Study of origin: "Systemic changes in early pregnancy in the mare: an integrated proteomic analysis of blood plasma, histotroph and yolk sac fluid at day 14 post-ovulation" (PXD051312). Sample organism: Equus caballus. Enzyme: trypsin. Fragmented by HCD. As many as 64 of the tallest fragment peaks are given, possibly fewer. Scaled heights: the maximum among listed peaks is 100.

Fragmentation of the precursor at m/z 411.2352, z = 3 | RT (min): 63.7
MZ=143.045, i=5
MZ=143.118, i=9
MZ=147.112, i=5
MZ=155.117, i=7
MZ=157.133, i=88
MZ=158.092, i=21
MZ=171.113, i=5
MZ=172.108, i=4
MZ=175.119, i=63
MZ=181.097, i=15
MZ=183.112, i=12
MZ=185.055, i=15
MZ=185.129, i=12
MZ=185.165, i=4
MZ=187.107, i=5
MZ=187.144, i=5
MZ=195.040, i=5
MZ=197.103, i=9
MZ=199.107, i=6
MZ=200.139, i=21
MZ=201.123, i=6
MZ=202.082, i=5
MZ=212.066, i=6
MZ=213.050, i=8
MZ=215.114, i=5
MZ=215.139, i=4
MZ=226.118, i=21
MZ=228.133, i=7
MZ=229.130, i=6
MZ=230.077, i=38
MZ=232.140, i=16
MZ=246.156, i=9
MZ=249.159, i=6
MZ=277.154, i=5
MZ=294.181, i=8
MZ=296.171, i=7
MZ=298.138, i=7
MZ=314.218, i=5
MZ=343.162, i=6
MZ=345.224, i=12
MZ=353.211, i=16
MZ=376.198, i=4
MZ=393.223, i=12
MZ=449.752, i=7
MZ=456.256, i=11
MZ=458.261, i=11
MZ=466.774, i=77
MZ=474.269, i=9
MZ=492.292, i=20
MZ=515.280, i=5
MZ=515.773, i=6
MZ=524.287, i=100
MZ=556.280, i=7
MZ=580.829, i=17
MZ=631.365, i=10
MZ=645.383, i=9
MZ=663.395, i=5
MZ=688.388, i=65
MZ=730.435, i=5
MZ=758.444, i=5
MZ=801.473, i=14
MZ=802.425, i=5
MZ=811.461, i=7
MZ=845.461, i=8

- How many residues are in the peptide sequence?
  Peptide length = 11 residues.

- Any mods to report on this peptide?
  No, none to report.

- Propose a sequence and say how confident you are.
  ALDNIGRVFAR (99%)

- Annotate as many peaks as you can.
  175.12 is y1, 246.16 is y2, 393.22 is y3, 492.29 is y4, 353.21 is y6(2+), 466.77 is y8(2+), 524.29 is y9(2+), 580.83 is y10(2+), 185.13 is b2, 158.09 is y1-NH3, 229.13 is y2-NH3, 376.20 is y3-NH3, 631.37 is y5-NH3, 688.39 is y6-NH3, 801.47 is y7-NH3, 458.26 is y8-NH3(2+), 515.28 is y9-H2O(2+), 515.77 is y9-NH3(2+), 157.13 is a2, 143.12 is int. IG-CO, 171.11 is int. IG, 200.14 is int. NI-CO, 202.08 is int. DN-CO, 228.13 is int. NI, 230.08 is int. DN, 343.16 is int. LDN

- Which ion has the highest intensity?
  The signal at m/z 524.287 is annotated y9(2+): the last 9 residues (DNIGRVFAR), charge 2+.

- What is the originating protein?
  Outer dynein arm-docking complex subunit 4 (CNP, F6T4B2), residues 393 to 403 (shared; other genes: 1).

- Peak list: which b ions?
  b2.

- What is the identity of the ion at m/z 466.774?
  m/z 466.774 represents y8(2+), namely the last 8 residues (NIGRVFAR), charge 2+.